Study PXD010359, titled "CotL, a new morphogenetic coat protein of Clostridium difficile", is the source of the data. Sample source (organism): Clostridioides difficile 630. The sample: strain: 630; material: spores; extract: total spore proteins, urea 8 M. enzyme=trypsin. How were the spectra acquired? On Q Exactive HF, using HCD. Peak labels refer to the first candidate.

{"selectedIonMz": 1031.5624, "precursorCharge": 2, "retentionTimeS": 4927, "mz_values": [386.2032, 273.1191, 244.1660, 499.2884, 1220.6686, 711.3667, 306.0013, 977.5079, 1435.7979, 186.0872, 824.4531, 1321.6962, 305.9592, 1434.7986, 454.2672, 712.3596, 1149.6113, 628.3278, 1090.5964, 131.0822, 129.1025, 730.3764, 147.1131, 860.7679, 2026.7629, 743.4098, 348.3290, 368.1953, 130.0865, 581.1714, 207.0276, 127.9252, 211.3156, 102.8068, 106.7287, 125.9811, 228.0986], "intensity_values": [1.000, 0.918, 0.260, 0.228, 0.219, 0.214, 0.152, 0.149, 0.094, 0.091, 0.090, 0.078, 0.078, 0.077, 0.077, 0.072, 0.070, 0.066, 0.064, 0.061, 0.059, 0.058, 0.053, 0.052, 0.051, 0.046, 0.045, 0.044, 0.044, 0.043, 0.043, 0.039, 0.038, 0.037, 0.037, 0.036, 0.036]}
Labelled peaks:
- y1-H2O, 129.1025
- y1-NH3, 130.0865
- a1, 131.0822
- y1, 147.1131
- internal-AN, 186.0872
- y2, 244.1660
- b2, 273.1191
- b3-H2O, 368.1953
- b3, 386.2032
- b4, 499.2884
- b5, 628.3278
- b6-H2O, 711.3667
- b6-NH3, 712.3596
- b7-H2O, 824.4531
- y10, 1149.6113
- y11, 1220.6686
- y13, 1434.7986
- y13 13C, 1435.7979
Interpretation: (+57.02)-TNLIETIAYTANTNKIPK
Match confidence: 0.35
Other possibilities: nothing close
Precursor neutral mass: 2061.110 Da